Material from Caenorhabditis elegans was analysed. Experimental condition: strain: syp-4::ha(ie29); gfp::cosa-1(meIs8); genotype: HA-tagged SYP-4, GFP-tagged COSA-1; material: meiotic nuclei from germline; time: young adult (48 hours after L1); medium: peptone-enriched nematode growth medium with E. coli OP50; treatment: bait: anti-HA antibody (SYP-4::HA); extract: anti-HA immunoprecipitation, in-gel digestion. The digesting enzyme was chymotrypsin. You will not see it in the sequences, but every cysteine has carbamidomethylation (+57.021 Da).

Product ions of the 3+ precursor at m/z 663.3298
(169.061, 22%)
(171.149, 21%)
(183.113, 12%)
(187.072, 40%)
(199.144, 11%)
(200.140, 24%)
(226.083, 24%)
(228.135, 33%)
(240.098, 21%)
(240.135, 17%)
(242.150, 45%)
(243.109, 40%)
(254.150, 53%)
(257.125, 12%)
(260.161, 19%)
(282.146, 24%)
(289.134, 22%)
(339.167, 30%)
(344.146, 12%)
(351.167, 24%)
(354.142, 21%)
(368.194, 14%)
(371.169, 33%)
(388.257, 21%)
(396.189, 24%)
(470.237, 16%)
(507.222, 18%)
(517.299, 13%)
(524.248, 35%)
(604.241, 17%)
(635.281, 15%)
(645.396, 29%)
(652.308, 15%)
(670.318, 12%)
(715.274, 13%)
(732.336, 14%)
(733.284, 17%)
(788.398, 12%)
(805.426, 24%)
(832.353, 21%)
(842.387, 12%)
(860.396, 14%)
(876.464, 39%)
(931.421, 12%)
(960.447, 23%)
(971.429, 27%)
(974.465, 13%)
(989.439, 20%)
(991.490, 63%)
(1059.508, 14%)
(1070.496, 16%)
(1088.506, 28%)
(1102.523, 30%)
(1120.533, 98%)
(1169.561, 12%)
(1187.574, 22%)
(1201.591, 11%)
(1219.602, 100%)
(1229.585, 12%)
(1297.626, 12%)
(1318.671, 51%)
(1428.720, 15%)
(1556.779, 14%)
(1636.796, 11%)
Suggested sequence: EGINQQVVEDACKEKQL
Est. probability: 0.99
Mods: only the fixed ones
Matched intensity: 64%
Bond coverage: 11 of 16
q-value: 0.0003
Taxon: Caenorhabditis elegans
Residues the ladder does not order: E1-G2, I3-Q6, Q16-L17
Identified fragments: 260.161 -> y2+ +QL; 388.257 -> y3+ +K; 517.299 -> y4+ +E; 645.396 -> y5+ +K; 805.426 -> y6+ +C; 876.464 -> y7+ +A; 991.490 -> y8+ +D; 1120.533 -> y9+ +E; 1219.602 -> y10+ +V; 1318.671 -> y11+ +V; 187.072 -> b2+ +EG; 670.318 -> b6+; 242.150 -> y2-H2O+; 788.398 -> y6-NH3+; 974.465 -> y8-NH3+; 1102.523 -> y9-H2O+; 1201.591 -> y10-H2O+; 1428.720 -> y12-H2O+; 1556.779 -> y13-H2O+; 169.061 -> b2-H2O+; 282.146 -> b3-H2O+; 396.189 -> b4-H2O+; 524.248 -> b5-H2O+; 652.308 -> b6-H2O+; 171.149 -> int. VV-CO; 199.144 -> int. VV; 200.140 -> int. IN-CO; 228.135 -> int. IN; 243.109 -> int. NQ; 257.125 -> int. QQ; 289.134 -> int. CK; 344.146 -> int. VED; 371.169 -> int. NQQ; 470.237 -> int. NQQV